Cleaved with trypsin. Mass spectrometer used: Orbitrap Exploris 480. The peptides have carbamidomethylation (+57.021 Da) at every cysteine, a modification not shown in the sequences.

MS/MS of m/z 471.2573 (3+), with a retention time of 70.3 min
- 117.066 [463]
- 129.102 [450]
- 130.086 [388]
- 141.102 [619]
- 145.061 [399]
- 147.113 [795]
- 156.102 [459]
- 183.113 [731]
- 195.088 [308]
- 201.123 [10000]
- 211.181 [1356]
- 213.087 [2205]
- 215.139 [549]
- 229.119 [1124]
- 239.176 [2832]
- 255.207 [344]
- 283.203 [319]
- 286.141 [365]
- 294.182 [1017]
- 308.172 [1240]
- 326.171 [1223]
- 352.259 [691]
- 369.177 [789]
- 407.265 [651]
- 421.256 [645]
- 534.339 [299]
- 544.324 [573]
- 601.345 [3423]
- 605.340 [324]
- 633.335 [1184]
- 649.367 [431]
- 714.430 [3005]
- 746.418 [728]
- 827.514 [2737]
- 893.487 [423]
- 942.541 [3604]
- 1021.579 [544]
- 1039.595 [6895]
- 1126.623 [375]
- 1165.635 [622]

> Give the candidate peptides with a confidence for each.
DLGSPDLLGHLFK
Estimated confidence: 0.99

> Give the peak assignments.
117.066 internal GS-CO, 129.102 y1-H2O, 130.086 y1-NH3, 145.061 internal GS, 147.113 y1, 195.088 internal GH, 201.123 a2, 213.087 internal PD, 229.119 b2, 286.141 b3, 294.182 y2, 308.172 internal LGH, 326.171 internal PDL, 407.265 y3, 421.256 internal LLGH, 544.324 y4, 601.345 y5, 633.335 b12++, 714.430 y6, 827.514 y7, 942.541 y8, 1021.579 y9-H2O, 1039.595 y9, 1126.623 y10, 1165.635 y11-H2O

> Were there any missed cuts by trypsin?
No.

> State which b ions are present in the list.
b2, b3 and b12.

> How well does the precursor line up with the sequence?
Since the calculated m/z is 471.2575, the error works out to -0.5 ppm.

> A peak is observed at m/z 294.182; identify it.
Peak m/z 294.182 -> y2: the last 2 residues (FK), charge 1+.